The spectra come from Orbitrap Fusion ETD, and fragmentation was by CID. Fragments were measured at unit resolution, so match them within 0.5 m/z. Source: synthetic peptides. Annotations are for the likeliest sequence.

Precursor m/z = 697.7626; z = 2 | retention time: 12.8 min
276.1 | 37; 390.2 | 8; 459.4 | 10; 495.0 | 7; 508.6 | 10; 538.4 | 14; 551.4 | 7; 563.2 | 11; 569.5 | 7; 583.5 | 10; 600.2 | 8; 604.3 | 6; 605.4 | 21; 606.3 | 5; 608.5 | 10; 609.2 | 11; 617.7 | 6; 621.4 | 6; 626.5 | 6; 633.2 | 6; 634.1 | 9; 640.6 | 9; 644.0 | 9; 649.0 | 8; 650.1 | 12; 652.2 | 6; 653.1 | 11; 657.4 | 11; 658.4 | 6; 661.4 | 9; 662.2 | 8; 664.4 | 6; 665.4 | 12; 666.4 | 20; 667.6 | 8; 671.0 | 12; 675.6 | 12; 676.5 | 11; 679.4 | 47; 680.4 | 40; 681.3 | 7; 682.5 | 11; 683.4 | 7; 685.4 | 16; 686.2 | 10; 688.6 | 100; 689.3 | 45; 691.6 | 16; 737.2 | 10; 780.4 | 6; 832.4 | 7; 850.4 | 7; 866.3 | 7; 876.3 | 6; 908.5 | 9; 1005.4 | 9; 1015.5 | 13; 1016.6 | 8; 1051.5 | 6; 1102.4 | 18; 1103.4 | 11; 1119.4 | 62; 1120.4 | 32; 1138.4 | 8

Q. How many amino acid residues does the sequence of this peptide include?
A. It contains 11 residues.

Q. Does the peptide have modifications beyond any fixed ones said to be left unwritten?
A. Yes; carbamidomethylation on C1, carbamidomethylation on C3 and carbamidomethylation on C11.

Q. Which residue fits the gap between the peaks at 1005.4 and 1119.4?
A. The residue mass of asparagine (N) is 114.0, which matches the gap of 114.0.

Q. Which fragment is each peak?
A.
| m/z | ion |
|---|---|
| 688.6 | precursor-H2O^2+ |
| 1119.4 | b9 |
| 276.1 | y2 |
| 1102.4 | b9-NH3 or y9-H2O |
| 563.2 | b4 |
| 634.1 | y5 |
| 1005.4 | b8 |
| 390.2 | y3 |
| 832.4 | y7 |
| 617.7 | y10^2+ |
| 876.3 | b7 |

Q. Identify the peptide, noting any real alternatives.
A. C(+57.02)NC(+57.02)KPTDENPC(+57.02)
Confidence: 99%

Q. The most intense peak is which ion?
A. Ion precursor-H2O^2+ is the peak at m/z 688.6: the whole peptide after loss of water.

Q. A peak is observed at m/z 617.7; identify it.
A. The annotation at m/z 617.7 is y10^2+, which stands for the last 10 residues (NCKPTDENPC), charge 2+.